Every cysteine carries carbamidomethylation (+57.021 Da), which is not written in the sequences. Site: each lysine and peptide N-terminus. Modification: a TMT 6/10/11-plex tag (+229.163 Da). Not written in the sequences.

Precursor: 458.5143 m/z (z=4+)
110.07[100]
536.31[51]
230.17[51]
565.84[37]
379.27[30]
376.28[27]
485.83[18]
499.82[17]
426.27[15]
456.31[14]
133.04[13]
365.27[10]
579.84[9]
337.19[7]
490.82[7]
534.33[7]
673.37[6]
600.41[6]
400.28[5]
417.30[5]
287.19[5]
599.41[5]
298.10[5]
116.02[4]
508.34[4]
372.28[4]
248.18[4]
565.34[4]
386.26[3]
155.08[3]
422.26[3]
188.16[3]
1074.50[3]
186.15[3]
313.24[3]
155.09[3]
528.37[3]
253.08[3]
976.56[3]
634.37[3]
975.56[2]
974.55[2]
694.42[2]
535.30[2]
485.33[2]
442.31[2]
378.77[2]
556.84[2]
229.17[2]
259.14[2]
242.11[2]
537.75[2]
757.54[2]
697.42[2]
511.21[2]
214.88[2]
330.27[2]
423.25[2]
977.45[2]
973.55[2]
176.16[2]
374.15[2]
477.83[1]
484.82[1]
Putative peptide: GLKPGSCHCK
Posterior probability: 0.99
PTMs: only the fixed ones
Theoretical neutral mass: 1830.0213 Da
Mass error: +3.7 ppm
Share of listed intensity explained: 66%
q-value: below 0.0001
Residues whose order the peaks leave open: none
Fragment ions: 110.07 (imm. H); 133.04 (imm. C(cam)); 155.08 (internal PG); 230.17 (tag ion); 242.11 (internal PGS); 287.19 (b1); 298.10 (internal CH); 337.19 (y3^2); 372.28 (a2); 376.28 (y1); 379.27 (b3^2); 400.28 (b2); 456.31 (b5^2); 490.82 (b6-H2O^2); 499.82 (b6^2); 536.31 (y2); 537.75 (y7^2); 579.84 (b7^2); 673.37 (y3); 757.54 (b3); 977.45 (y6); 1074.50 (y7)

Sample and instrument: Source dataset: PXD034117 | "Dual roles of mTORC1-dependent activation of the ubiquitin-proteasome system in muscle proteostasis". The sample was sourced from Mus musculus. The sample: material: skeletal muscle. The proteins were cleaved with trypsin. The experiment used Q Exactive HF as its mass spectrometer.